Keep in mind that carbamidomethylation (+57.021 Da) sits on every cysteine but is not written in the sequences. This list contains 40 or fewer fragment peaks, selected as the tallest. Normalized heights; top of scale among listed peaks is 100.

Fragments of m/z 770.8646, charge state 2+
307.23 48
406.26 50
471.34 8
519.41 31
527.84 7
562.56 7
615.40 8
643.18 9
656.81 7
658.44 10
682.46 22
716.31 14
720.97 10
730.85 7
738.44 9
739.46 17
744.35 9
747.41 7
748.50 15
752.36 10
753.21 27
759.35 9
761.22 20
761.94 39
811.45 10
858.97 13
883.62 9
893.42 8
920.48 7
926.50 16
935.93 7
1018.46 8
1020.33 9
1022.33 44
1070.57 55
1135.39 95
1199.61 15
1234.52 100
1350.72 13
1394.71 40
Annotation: y2+ 307.23, y3+ 406.26, y4+ 519.41, y5+ 682.46, y6+ 811.45, y7+ 926.50, y9+ 1070.57, y10+ 1199.61, y11++ 656.81, b4+ 471.34, b6+ 615.40, b9+ 1022.33, b10+ 1135.39, b11+ 1234.52, b12+ 1394.71, prec-H2O++ 761.94
First choice: [Formyl]-SILEGSDEYLVCK
Probability correct: 0.85
Competing matches: something unlisted (confidence 0.15)
Modified residues: formylation on the N-terminus | Calculated mass: 1539.7127 Da | Share of listed intensity explained: 69% | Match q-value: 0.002 | Measured neutral mass: 1539.715 Da | Residues the ladder does not order: S1-I2, G5-S6

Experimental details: The study covers Mus musculus and Rattus norvegicus. Digestion of the proteins employed trypsin. Expect fragment mass errors of up to 0.5 m/z.